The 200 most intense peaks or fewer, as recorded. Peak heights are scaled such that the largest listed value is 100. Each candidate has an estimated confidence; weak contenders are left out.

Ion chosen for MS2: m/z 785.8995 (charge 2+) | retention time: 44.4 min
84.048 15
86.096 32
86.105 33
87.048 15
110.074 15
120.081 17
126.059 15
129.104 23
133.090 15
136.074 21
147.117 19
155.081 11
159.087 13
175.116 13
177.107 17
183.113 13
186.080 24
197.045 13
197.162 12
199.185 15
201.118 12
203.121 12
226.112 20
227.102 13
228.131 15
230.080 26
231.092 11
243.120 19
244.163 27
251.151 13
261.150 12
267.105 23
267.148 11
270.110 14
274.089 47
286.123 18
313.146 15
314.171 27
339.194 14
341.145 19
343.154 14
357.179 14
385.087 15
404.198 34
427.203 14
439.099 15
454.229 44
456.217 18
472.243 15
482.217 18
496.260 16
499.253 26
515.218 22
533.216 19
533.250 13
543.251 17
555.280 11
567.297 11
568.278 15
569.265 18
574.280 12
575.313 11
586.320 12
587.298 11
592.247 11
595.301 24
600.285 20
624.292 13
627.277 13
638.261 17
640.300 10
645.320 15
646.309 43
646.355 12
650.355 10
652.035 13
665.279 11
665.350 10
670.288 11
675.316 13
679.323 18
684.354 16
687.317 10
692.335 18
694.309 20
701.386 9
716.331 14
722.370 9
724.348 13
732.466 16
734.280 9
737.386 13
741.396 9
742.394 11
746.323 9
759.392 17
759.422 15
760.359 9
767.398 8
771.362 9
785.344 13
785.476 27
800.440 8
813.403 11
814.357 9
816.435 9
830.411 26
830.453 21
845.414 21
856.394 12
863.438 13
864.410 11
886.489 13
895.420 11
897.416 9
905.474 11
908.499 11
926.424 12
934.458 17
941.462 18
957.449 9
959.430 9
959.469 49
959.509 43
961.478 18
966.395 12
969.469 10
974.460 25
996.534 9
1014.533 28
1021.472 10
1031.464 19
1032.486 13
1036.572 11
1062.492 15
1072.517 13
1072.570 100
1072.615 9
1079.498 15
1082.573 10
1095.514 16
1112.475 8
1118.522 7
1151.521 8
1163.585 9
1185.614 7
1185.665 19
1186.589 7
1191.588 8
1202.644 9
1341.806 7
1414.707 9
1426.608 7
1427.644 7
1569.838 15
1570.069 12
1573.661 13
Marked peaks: 244.163 (y2 +PK), 404.198 (y3 +C[Carbamidomethyl]), 533.250 (y4 +E), 759.392 (y6 +LL), 830.453 (y7 +A), 959.469 (y8 +E), 1072.570 (y9 +L), 1185.665 (y10 +L), 650.355 (y11^2 +N), 1414.707 (y12 +D), 499.253 (b5), 515.218 (y4-H2O), 741.396 (y6-H2O), 742.394 (y6-NH3), 941.462 (y8-H2O), 482.217 (b5-NH3), 595.301 (b6-NH3), 724.348 (b7-NH3), 129.104 (a2), 314.171 (int(LEA)), 86.096 (immonium L/I)
Match: GVDNLLEALLEC[Carbamidomethyl]PK
Assignment confidence: 0.99
Formula: C68H115N17O23S | Calculated monoisotopic mass: 1569.8072 Da | Protein: 4-hydroxy-tetrahydrodipicolinate reductase (dapB, P94844) | Location: 73-86 | Observed mass: 1569.784 Da

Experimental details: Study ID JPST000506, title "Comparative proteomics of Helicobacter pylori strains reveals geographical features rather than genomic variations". Sample conditions: organism: Helicobacter pylori. Proteolytic enzyme: trypsin.